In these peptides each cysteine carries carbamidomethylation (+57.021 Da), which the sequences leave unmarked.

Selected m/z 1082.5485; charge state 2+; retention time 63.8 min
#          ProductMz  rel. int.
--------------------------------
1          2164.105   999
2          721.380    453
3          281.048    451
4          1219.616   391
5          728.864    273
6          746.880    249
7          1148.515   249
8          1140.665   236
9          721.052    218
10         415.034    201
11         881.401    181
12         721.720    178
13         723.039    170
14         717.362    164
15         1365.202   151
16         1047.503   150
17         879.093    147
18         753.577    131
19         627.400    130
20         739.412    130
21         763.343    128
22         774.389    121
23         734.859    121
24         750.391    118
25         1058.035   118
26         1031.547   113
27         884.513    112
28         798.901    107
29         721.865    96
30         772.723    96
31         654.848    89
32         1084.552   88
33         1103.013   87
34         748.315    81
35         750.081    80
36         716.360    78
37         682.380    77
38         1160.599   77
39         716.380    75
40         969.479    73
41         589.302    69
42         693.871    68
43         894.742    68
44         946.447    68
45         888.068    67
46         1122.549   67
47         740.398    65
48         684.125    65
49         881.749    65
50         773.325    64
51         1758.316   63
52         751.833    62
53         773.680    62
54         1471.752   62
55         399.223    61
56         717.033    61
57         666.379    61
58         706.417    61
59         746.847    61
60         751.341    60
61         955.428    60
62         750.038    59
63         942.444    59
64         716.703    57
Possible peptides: {"TFFGPQGGIVLTNNEELAEK": "60%"}
Peaks accounted for: 2164.105 (prec), 1047.503 (y9), 798.901 (y15-H2O^2), 1160.599 (y10), 946.447 (y8)

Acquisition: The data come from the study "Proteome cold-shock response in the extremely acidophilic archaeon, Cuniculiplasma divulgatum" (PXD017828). The sample under study is from Cuniculiplasma divulgatum. Recorded for this sample: strain: S5 (JCM 30642T); material: cells; medium: modified DSMZ medium 88. Peptides were produced with trypsin as the protease.